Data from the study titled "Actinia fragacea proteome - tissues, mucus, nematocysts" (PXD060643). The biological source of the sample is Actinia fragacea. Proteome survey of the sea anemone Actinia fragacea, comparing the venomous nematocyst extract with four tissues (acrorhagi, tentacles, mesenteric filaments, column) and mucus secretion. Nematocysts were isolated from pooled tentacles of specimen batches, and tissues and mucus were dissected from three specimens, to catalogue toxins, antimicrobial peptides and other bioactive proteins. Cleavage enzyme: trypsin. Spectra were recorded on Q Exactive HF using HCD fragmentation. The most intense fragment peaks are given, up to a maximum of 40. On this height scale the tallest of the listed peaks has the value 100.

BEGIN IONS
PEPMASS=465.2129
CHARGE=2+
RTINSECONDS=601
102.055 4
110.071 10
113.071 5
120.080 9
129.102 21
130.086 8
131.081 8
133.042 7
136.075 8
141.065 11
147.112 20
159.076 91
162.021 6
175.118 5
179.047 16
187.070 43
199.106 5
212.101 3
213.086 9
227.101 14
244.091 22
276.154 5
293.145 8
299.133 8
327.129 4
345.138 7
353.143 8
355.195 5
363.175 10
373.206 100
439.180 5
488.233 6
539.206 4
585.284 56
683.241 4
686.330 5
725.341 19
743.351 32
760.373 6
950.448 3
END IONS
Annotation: 147.112 [y1] | 276.154 [y2] | 373.206 [y3] | 488.233 [y4] | 585.284 [y5] | 293.145 [y5^2] | 686.330 [y6] | 743.351 [y7] | 187.070 [b2] | 244.091 [b3] | 345.138 [b4] | 129.102 [y1-18] | 130.086 [y1-17] | 355.195 [y3-18] | 725.341 [y7-18] | 363.175 [y7-18^2] | 327.129 [b4-18] | 539.206 [b6-18] | 159.076 [a2] | 199.106 [internal-TP] | 213.086 [internal-PD] | 227.101 [internal-PE] | 439.180 [internal-PDPE] | 102.055 [immonium E]
Candidates, best first:
* DAGTPDPEK (confidence 99%)
Modifications: none
Molecular formula: C38H60N10O17
Theoretical neutral mass: 928.4138 Da
Explained intensity: 81%
Cleavages seen: 7 of 8
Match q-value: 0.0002
Protein: Uncharacterized protein LOC116297541 (LOC116297541, A0A6P8I287)
Location: 250-258
Peptide ends: one end was not made by the enzyme
Order taken from the database: D1-A2